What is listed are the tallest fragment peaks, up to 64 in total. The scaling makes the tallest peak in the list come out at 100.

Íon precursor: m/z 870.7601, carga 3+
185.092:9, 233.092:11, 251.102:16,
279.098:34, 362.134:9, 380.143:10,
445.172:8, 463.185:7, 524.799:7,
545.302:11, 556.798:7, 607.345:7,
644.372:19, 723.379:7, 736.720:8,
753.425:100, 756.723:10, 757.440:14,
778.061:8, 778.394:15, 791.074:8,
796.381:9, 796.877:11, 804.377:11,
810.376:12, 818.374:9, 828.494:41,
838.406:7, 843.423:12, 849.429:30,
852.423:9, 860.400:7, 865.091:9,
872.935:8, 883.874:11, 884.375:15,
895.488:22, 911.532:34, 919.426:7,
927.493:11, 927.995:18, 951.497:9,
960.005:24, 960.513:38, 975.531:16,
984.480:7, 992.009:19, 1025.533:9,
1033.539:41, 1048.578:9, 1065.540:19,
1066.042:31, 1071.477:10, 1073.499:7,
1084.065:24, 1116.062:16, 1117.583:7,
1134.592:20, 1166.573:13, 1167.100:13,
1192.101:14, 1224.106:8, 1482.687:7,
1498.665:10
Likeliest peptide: no peptide assigned
Neutral mass: 2609.258 Da

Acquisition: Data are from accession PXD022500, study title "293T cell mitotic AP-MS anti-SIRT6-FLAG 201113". Sample species: Homo sapiens. Conditions of this sample: strain: HEK293T; material: cells; treatment: paclitaxel (mitotic arrest); time: mitosis; medium: DMEM with 10% fetal bovine serum; extract: anti-FLAG immunoprecipitation, in-gel digest. Proteins were digested with trypsin. Acquired on Q Exactive HF with HCD.